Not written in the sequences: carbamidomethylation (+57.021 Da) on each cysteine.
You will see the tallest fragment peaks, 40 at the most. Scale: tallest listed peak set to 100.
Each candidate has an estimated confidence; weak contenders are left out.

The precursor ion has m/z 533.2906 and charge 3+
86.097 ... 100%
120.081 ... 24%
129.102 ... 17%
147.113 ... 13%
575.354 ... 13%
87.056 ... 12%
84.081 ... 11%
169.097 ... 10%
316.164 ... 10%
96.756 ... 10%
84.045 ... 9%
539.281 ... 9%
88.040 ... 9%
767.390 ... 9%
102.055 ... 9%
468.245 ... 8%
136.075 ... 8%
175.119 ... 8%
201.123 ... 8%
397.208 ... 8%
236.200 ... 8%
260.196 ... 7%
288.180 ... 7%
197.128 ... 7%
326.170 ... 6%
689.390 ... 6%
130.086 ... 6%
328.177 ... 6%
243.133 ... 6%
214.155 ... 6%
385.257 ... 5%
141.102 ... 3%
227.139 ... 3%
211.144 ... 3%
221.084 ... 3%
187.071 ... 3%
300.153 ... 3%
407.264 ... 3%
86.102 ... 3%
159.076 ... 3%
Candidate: APVEAALDAANPAFLK
Assignment confidence: very high, 99%
Mods: none
Formula: C73H116N18O22
Theoretical neutral mass: 1596.8512 Da
Backbone bonds with an ion: 10 of 15
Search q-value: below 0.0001
Protein match: DSBA-like thioredoxin domain-containing protein (TRIADDRAFT_63921, B3RTU8)
Position in protein: 265-280
Identified fragments: 147.113 y1; 260.196 y2; 407.264 y3; 575.354 y5; 288.180 y5++; 689.390 y6; 169.097 b2; 397.208 b4; 468.245 b5; 539.281 b6; 767.390 b8; 129.102 y1-H2O; 130.086 y1-NH3; 141.102 a2; 159.076 int. DA-CO; 187.071 int. DA; 197.128 int. PV; 300.153 int. VEA; 316.164 int. PAF; 326.170 int. PVE; 84.045 imm E-H2O; 84.081 imm K-NH3; 86.097 imm L/I; 87.056 imm N; 88.040 imm D; 102.055 imm E; 120.081 imm F

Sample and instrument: The sample was sourced from Trichoplax sp. H2. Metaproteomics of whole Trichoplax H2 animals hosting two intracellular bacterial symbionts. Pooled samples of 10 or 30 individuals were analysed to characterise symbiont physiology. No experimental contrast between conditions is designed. FASP digestion of pooled Trichoplax (10 or 30 animals), 0.8-3 ug peptide, nanoLC 75 cm C18 column with 460 min gradient, Q Exactive Plus. Cleavage enzyme: trypsin. Spectra were acquired by HCD fragmentation.